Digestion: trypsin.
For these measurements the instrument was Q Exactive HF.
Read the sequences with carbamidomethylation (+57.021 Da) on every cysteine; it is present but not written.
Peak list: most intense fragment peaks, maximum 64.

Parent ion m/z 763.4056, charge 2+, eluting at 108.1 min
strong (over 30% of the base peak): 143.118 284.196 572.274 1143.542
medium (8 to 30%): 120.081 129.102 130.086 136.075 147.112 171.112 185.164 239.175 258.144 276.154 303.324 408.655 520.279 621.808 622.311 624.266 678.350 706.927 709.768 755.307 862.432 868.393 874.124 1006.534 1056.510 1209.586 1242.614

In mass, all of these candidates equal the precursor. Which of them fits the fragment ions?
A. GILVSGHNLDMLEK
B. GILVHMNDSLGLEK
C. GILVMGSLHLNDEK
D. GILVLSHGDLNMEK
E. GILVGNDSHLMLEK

GILVSGHNLDMLEK (A). Matched b and y ions: 13 for A, 9 for B, 9 for C, 9 for D and 11 for E.

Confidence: near certain, 99%
Peak annotations: {"147.112": "y1 +K", "276.154": "y2 +E", "520.279": "y4 +ML", "862.432": "y7 +NLD", "1056.510": "y9 +GH", "1143.542": "y10 +S", "572.274": "y10++", "1242.614": "y11 +V", "621.808": "y11++", "678.350": "y12++ +L", "171.112": "b2 +GI", "284.196": "b3 +L", "1006.534": "b10", "129.102": "y1-H2O", "130.086": "y1-NH3", "258.144": "y2-H2O", "143.118": "a2", "622.311": "y11++ 13C"}